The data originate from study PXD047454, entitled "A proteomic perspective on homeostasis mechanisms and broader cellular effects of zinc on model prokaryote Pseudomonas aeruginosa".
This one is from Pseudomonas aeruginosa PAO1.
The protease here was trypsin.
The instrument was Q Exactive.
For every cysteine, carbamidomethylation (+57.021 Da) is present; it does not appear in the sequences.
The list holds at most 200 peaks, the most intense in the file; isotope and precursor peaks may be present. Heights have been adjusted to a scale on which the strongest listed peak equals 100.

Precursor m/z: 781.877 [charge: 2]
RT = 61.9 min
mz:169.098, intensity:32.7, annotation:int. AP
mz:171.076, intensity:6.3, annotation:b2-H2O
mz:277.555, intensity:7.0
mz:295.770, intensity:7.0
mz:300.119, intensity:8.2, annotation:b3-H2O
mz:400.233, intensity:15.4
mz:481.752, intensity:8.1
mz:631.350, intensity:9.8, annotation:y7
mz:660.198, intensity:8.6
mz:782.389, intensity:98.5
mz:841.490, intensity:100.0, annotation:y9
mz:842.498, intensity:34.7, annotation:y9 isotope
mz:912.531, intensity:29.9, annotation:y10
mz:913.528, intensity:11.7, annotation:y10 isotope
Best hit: TSEEGM[Oxidation]APLSGAAVAR
How sure: 60%
Neutral mass: 1561.739 Da